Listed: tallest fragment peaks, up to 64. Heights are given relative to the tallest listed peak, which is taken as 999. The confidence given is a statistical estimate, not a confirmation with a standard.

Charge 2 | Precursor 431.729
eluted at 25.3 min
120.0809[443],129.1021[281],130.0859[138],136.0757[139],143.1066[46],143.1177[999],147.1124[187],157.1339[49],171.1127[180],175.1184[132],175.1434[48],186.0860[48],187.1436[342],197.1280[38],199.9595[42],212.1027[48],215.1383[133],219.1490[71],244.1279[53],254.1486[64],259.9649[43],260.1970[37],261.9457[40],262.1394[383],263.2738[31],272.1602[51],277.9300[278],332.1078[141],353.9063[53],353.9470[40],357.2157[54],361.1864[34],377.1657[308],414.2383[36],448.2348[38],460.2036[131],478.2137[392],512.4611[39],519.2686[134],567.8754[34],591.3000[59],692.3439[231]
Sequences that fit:
- GITITN(+0.98)DK: 99%
PTMs: deamidation on N6
Backbone bonds with an ion: 6 of 7
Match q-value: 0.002
Observed mass: 861.443 Da
What each peak is: 129.1021: y1-H2O | 130.0859: y1-NH3 | 143.1177: a2 | 147.1124: y1 | 171.1127: b2 | 187.1436: int. IT-CO | 197.1280: int. IT-H2O | 215.1383: int. IT | 244.1279: y2-H2O | 254.1486: b3-H2O | 262.1394: y2 | 272.1602: b3 | 332.1078: int. TN(+0.98)D | 377.1657: y3 | 460.2036: y4-H2O | 478.2137: y4 | 591.3000: y5 | 692.3439: y6

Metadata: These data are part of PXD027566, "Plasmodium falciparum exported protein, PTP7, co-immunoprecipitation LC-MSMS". The sample was sourced from Plasmodium falciparum 3D7. Recorded for this sample: material: infected red blood cells, mid-trophozoite stage; genotype: PTP7-GFP endogenous tag; treatment: GFP-Trap pull-down of PTP7-GFP; time: mid-trophozoite stage; medium: RPMI 1640 with human serum and AlbuMAX II, human red blood cells; extract: co-immunoprecipitation eluate (GFP-Trap). Digestion was done with trypsin. Spectra were acquired on Q Exactive HF.